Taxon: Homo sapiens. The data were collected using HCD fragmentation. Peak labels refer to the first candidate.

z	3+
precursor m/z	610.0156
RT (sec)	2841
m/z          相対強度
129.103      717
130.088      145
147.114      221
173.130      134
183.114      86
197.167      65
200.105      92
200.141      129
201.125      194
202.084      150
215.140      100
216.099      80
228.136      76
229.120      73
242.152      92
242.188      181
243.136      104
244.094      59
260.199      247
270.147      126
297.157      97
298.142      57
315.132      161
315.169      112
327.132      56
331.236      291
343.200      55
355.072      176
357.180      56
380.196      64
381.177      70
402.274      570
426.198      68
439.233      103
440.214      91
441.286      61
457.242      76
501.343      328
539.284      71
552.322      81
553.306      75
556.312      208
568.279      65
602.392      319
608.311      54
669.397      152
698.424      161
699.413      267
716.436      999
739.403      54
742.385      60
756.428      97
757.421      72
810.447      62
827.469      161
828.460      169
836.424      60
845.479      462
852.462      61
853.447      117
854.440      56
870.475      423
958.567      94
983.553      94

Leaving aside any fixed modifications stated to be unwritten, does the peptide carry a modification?
Negative.

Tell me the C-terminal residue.
Lysine [K].

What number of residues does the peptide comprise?
It contains 17 residues.

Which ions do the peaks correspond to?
[(716.44, "y7"), (129.10, "y1-18"), (402.27, "y4"), (845.48, "y8"), (870.48, "b8"), (501.34, "y5"), (602.39, "y6"), (331.24, "y3"), (699.41, "y7-17"), (260.20, "y2"), (147.11, "y1"), (556.31, "b5"), (201.13, "internal LS"), (242.19, "b2"), (828.46, "y8-17"), (827.47, "y8-18"), (698.42, "y7-18"), (315.13, "internal AQD"), (669.40, "b6"), (202.08, "internal SN"), (130.09, "y1-17"), (173.13, "internal LS-28"), (200.14, "internal KA"), (270.15, "b5-17(2+)"), (853.45, "b8-17"), (315.17, "internal LSN"), (243.14, "internal LE"), (215.14, "internal LE-28"), (297.16, "internal LSN-18"), (756.43, "b7"), (983.55, "b9"), (958.57, "y9"), (200.11, "internal AQ"), (242.15, "internal VAA"), (183.11, "internal LS-18"), (216.10, "internal NT"), (228.14, "internal NL"), (229.12, "internal DL"), (539.28, "b5-17"), (852.46, "b8-18"), (441.29, "b4"), (244.09, "internal QD"), (357.18, "internal QDL"), (343.20, "internal TVAA"), (739.40, "b7-17")]

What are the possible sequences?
{"IKAQDLSNLENTVAALK": "99%"}

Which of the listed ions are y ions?
y1, y2, y3, y4, y5, y6, y7, y8 and y9.

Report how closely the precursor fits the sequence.
The theoretical m/z is 610.0107, which gives an error of +8.1 ppm.

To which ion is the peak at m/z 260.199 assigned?
The m/z 260.199 peak is y2, meaning the last 2 residues (LK), charge 1+.

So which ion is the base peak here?
The signal at m/z 716.436 is annotated y7: the last 7 residues (NTVAALK), charge 1+.